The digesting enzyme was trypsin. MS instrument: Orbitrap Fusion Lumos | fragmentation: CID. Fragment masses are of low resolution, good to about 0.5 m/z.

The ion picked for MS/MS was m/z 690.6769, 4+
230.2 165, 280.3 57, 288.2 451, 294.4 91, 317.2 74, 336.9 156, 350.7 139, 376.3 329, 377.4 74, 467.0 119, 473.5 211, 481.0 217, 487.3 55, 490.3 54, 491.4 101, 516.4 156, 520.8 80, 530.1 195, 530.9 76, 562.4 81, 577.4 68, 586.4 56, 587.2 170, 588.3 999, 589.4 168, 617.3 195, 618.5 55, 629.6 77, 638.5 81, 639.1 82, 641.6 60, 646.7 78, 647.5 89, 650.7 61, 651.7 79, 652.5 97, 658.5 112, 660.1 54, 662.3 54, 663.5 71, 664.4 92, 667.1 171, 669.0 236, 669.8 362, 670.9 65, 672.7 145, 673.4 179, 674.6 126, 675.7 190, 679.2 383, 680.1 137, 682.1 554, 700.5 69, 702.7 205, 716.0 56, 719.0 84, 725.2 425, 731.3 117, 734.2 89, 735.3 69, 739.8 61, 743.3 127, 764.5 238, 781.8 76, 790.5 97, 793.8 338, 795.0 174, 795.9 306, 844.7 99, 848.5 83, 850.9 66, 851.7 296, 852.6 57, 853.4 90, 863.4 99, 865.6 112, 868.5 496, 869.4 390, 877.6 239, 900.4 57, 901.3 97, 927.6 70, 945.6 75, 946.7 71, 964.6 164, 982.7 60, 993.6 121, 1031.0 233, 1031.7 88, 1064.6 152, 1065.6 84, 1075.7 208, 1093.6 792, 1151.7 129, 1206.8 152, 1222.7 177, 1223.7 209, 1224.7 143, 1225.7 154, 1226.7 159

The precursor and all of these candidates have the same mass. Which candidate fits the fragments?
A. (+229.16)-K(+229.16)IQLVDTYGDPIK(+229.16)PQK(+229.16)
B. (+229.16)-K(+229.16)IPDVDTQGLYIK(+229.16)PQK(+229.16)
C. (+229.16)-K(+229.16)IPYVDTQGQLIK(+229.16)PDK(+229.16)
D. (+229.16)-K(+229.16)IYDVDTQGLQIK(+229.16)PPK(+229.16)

C, sequence (+229.16)-K(+229.16)IPYVDTQGQLIK(+229.16)PDK(+229.16). Tally of matched b and y ions: 12 for A, 12 for B, 25 for C and 18 for D.

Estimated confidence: secure
Peak identities: 376.3 y1; 491.4 y2; 588.3 y3; 945.6 y4; 586.4 y6^2; 679.2 y8^2; 743.3 y9^2; 793.8 y10^2; 900.4 y12^2; 1031.0 y14^2; 294.4 b1^2; 700.5 b2; 350.7 b2^2; 481.0 b4^2; 638.5 b7^2; 702.7 b8^2; 731.3 b9^2; 851.7 b11^2; 795.9 b15^3; 927.6 y4-H2O; 725.2 y15^3 or b13^3; 377.4 y1 isotope; 589.4 y3 isotope